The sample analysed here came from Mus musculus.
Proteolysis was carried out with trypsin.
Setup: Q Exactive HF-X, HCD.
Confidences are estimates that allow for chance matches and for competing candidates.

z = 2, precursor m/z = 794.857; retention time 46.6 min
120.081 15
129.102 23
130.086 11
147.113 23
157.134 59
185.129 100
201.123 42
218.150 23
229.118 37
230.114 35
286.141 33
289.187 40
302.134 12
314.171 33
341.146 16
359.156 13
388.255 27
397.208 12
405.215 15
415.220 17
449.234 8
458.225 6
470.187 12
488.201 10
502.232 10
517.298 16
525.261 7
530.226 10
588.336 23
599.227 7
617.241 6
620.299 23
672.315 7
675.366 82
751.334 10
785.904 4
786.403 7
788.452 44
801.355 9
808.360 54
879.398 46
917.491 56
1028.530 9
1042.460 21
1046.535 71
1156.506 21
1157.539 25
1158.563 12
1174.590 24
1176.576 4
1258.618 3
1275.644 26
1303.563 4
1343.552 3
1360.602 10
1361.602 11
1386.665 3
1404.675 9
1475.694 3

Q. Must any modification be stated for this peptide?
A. Modifications to report: none.

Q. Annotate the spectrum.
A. 808.360 [y8], 879.398 [y9], 201.123 [a2], 229.118 [b2], 286.141 [b3], 147.113 [y1], 129.102 [y1-H2O], 620.299 [y6], 1042.460 [y10], 1156.506 [y11], 120.081 [imm F], 130.086 [y1-NH3], 1361.602 [y13 isotope], 530.226 [b5-NH3], 751.334 [y7], 1360.602 [y13], 449.234 [y4], 1303.563 [y12]

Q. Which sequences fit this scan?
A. VEGFNYAGMGNSTNK, probability 99%
Probable co-eluting peptide: LAETQEEISAEVAAK, 2+, precursor 794.91. Ions: 185.129 [b2], 218.150 [y2], 289.187 [y3], 314.171 [b3], 388.255 [y4], 415.220 [b4], 517.298 [y5], 588.336 [y6], 672.315 [b6], 675.366 [y7], 788.452 [y8], 917.491 [y9], 1046.535 [y10], 1174.590 [y11], 1275.644 [y12], 1404.675 [y13]